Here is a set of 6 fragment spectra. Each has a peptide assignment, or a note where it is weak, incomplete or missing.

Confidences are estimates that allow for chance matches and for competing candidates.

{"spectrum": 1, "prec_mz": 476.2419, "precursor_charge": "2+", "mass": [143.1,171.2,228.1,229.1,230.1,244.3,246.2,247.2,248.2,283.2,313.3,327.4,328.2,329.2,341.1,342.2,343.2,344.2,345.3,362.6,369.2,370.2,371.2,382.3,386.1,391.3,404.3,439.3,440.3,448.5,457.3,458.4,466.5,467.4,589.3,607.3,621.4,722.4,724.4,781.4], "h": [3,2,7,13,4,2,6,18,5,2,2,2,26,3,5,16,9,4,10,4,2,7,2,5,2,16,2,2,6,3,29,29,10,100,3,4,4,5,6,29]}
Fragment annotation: 244.3 y(2) +PK, 345.3 y(3) +T, 458.4 y(4) +I, 621.4 y(5) +Y, 722.4 y(6) +T, 230.1 b(2) +DN, 607.3 b(5) +TYI, 328.2 y(3)-NH3, 440.3 y(4)-H2O, 589.3 b(5)-H2O, 467.4 parent-H2O++
Ranked matches:
- DNTYITPK	90%
Elemental formula: C42H66N10O15
Calculated mass: 950.4709 Da
Error: -1.7 ppm
Backbone bonds with an ion: 5 of 7

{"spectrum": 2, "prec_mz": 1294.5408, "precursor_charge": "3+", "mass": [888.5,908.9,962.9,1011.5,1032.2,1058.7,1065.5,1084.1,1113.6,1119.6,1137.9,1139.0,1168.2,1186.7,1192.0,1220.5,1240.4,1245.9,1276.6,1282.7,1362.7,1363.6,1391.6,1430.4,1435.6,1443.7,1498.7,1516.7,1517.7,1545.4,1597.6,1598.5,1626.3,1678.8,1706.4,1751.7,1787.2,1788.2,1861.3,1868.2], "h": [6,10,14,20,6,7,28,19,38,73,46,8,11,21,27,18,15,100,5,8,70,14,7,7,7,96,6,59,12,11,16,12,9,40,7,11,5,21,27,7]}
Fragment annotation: no ion series assigned
Ranked matches: unidentified

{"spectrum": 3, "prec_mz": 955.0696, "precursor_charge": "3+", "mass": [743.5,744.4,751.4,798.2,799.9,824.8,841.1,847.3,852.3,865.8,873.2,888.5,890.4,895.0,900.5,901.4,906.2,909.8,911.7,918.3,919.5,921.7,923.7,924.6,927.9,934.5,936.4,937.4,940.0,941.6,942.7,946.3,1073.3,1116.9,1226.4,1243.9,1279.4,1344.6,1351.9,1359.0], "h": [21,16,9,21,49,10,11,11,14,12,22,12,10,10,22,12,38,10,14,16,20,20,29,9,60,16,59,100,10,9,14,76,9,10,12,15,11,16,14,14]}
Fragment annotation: no ion series assigned
Ranked matches: no confident match

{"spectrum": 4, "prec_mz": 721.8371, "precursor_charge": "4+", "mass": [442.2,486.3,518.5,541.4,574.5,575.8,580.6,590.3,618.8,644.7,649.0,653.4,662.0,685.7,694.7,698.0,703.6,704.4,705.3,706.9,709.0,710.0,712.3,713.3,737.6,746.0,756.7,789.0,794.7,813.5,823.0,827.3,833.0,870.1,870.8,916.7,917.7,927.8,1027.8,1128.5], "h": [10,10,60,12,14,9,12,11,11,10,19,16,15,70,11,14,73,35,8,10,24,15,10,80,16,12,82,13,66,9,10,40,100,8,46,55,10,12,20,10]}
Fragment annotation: 518.5 y(8)++, 575.8 y(9)++ +D, 746.0 y(12)++ +PKD, 870.1 y(14)++ +FT, 580.6 y(14)+++, 927.8 y(15)++ +D, 618.8 y(15)+++, 662.0 y(16)+++ +E, 1027.8 y(17)++ +A, 685.7 y(17)+++, 756.7 y(20)+++ +GGV, 794.7 y(21)+++ +N, 833.0 y(22)+++ +D, 870.8 y(23)+++ +I, 698.0 b(13)++, 486.3 b(4)-H2O, 813.5 b(8)-H2O, 1128.5 b(11)-H2O, 590.3 a(5)
Ranked matches:
- QFIDNGGVAEDFTPKDDPTEEEFKR	90%
Elemental formula: C126H186N32O46
Calculated mass: 2883.3199 Da
Error: -0.2 ppm
Backbone bonds with an ion: 11 of 24

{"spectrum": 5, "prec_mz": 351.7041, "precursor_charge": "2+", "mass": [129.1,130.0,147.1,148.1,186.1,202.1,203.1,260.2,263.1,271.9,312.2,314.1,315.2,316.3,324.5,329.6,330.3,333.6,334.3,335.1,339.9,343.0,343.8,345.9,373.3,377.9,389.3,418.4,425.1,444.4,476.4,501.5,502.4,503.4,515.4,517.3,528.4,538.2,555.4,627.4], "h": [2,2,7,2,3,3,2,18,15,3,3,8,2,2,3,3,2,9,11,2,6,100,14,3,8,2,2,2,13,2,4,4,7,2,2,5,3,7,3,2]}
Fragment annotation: no ion series assigned
Ranked matches: no peptide assigned

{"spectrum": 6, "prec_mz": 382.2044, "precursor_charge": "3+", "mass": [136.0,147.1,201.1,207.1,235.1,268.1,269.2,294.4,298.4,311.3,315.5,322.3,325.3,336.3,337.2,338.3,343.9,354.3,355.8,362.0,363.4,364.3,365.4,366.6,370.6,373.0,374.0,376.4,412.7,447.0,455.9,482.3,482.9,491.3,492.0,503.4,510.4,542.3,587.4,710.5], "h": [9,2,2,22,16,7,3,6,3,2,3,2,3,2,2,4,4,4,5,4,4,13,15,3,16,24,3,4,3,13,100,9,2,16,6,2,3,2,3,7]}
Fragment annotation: 147.1 y(1) +K, 373.0 y(3) +PE, 510.4 y(4) +H, 710.5 y(6) +SL, 355.8 y(6)++, 455.9 y(8)++ +SL, 491.3 y(9)++ +A, 235.1 b(2) +YA, 447.0 y(8)-H2O++, 482.3 y(9)-H2O++, 207.1 a(2), 136.0 imm(Y), 374.0 y(3) M+1
Ranked matches:
- YASLSLHPEK	95%
Elemental formula: C52H81N13O16
Calculated mass: 1143.5924 Da
Error: -0.9 ppm
Backbone bonds with an ion: 6 of 9

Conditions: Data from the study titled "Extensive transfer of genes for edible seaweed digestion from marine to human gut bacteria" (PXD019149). Organism(s): Bacteroides thetaiotaomicron. Enzyme used for proteolysis: trypsin. Mass spectrometer used: LTQ Orbitrap Classic. Expect fragment mass errors of up to 0.5 m/z.